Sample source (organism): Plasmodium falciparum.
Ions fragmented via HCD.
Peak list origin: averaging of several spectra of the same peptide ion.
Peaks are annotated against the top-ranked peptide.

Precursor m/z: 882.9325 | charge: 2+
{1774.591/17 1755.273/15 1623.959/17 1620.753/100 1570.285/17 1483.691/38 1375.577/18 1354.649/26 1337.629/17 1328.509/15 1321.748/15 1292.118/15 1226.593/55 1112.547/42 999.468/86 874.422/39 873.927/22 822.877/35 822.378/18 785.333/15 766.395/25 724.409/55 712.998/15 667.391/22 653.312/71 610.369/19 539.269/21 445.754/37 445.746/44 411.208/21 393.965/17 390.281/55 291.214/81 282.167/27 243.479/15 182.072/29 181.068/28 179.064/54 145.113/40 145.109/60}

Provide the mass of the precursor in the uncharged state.
Neutral mass = 2 × (m/z − 1.00728) = 1763.850 Da.

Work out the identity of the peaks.
999.468 (y(8)), 291.214 (y(1)), 653.312 (b(4)), 145.109 (cleaved tag), 1226.593 (y(10)), 390.281 (y(2)), 724.409 (y(6)), 1112.547 (y(9)), 874.422 (p-NH3++), 1483.691 (y(12)), 282.167 (b(1)), 1354.649 (y(11)), 766.395 (b(5)), 873.927 (p-H2O++), 667.391 (y(5)), 539.269 (b(3)), 411.208 (b(2)), 610.369 (y(4)), 1375.577 (b(11)), 1337.629 (y(11)-NH3)

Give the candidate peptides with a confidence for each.
1. (+144.10)-HEQNIDC(+57.02)GGGYVK(+144.10): 98%